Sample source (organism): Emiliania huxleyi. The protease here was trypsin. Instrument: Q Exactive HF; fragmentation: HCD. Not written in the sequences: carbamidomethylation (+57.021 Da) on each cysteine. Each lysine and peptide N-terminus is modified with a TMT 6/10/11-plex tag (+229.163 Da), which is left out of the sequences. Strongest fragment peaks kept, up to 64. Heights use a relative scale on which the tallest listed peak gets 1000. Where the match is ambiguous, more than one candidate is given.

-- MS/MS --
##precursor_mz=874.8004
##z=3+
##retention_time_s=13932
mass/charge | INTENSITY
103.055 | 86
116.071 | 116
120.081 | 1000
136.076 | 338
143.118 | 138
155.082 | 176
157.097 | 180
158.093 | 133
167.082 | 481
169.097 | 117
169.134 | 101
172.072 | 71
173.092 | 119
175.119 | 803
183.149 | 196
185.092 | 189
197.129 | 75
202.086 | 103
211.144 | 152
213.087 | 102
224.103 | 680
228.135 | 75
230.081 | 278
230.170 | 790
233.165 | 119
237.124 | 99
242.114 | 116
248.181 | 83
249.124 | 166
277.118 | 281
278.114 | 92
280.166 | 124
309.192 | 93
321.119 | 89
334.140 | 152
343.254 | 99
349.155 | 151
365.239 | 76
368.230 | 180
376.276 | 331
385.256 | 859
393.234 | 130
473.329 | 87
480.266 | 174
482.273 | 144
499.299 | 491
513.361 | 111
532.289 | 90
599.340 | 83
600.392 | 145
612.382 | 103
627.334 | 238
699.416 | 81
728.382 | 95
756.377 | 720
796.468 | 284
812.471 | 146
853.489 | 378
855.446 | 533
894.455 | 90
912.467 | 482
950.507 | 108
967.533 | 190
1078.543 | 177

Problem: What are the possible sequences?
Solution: YSFEVGPSIFEGLNGPSLNPLR [almost certain, 99%]

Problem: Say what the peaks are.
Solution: 120.081 is F immonium; 385.256 is y3; 175.119 is y1; 230.170 is tag ion; 756.377 is b4; 224.103 is internal-GPS-H2O; 855.446 is b5; 499.299 is y4; 912.467 is b6; 167.082 is internal-PS-H2O; 853.489 is y8; 136.076 is Y immonium; 796.468 is y7; 277.118 is internal-FE; 627.334 is b3; 183.149 is internal-PL-CO; 967.533 is y9; 185.092 is internal-PS; 157.097 is internal-VG; 368.230 is y3-NH3; 1078.543 is b8-H2O; 155.082 is internal-GP; 480.266 is b2; 249.124 is internal-FE-CO; 211.144 is internal-PL; 334.140 is internal-FEG; 482.273 is y4-NH3; 158.093 is y1-NH3; 393.234 is b1; 242.114 is internal-GPS; 950.507 is y9-NH3; 612.382 is y5; 728.382 is a4; 894.455 is b6-H2O; 599.340 is a3; 699.416 is y6; 365.239 is a1; 228.135 is internal-LN; 172.072 is internal-NG

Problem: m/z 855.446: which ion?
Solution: m/z 855.446 is assigned as b5, that is, the first 5 residues (YSFEV), charge 1+.

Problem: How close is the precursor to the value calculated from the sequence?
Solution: The m/z should be 874.7970 in theory, so the error is +3.9 ppm.

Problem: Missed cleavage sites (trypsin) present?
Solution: Count: 0.

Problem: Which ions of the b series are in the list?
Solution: b1, b2, b3, b4, b5 and b6.